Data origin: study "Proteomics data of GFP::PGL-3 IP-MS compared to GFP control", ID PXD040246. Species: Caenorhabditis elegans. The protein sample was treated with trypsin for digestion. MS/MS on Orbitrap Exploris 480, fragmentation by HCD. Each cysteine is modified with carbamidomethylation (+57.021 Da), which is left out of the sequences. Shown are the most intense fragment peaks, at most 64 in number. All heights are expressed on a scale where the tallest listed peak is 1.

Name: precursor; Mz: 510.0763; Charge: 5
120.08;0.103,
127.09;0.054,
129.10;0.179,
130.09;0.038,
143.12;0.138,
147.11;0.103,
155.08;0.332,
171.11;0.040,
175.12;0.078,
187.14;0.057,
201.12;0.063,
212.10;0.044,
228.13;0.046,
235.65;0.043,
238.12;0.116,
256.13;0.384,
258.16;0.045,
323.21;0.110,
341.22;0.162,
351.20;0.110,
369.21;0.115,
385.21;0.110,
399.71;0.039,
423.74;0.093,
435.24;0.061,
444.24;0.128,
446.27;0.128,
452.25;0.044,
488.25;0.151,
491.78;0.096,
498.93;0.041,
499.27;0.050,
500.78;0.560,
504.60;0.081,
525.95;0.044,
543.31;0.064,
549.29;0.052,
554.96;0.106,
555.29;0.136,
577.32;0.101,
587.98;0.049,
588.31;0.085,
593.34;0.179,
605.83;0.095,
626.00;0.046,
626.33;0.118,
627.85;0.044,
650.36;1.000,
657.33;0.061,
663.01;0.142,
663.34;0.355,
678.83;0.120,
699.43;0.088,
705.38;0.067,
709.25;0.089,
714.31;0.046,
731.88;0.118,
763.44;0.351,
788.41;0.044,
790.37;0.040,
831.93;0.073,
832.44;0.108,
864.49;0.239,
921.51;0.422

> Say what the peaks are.
175.12: y1 +R, 399.71: y7 2+, 435.24: y8 2+ +A, 491.78: y9 2+ +I, 549.29: y10 2+ +D, 605.83: y11 2+ +L, 663.34: y12 2+ +D, 731.88: y13 2+ +H, 488.25: y13 3+, 788.41: y14 2+ +L, 525.95: y14 3+, 831.93: y15 2+ +S, 554.96: y15 3+, 587.98: y16 3+ +V, 626.00: y17 3+ +N, 444.24: b4, 543.31: b5 +V, 555.29: y15 3+ isotope, 588.31: y16 3+ isotope, 832.44: y15 2+ isotope

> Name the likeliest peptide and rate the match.
SKDIVQNVSLHDLDIANARPQGR
Reliability: near certain, 99%

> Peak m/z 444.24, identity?
The ion observed at m/z 444.24 is b4. It represents the first 4 residues (SKDI), charge 1+.

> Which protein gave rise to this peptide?
RuvB-like 1 (ruvb-1, O17607), residues 249 to 271.